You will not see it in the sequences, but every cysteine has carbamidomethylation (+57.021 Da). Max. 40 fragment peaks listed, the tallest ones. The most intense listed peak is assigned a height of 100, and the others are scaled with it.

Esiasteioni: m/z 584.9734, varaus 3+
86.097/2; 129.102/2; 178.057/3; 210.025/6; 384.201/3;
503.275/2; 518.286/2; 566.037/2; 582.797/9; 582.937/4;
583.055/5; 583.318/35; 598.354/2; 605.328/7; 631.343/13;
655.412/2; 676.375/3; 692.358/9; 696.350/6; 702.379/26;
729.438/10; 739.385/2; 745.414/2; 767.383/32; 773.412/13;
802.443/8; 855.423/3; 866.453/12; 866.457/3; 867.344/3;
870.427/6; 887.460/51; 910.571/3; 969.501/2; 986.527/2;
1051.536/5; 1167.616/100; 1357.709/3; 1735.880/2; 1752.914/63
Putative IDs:
1. VHVVTCAVNAAQNIEK: very high, 99%
Elemental formula: C74H125N23O24S | Calculated mass: 1751.8989 Da | Matched intensity: 49% | Measured neutral mass: 1751.898 Da | Order not fixed by the main ion series: V1-C6, Q12-I14, E15-K16
Ions assigned: L/I immonium (86.097), y1-H2O (129.102), b7²⁺ (384.201), y5 (631.343), b6 (696.350), y6 (702.379), b14²⁺ (739.385), b7 (767.383), y7 (773.412), b8 (866.457), y8-NH3 (870.427), y8 (887.460), y9-NH3 (969.501), y9 (986.527), b10 (1051.536), precursor (1752.914)
Further peaks fit a co-eluting peptide: VGDKVVFGPYSGSNTVK, 3+, precursor 585.31. Ions: b6 (598.354), y6 (605.328), y7 (692.358), b8 (802.443), y8 (855.423)

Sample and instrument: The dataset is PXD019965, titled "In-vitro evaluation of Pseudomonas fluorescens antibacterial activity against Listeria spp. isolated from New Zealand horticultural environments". The sample comes from Pseudomonas fluorescens. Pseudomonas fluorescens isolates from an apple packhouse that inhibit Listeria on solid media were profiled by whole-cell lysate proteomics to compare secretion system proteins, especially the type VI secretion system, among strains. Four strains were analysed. Sample conditions: material: cells; medium: BHI broth; time: 24 h growth; extract: whole-cell lysate, tryptic digest. Protease used: trypsin. Recorded on TripleTOF 6600.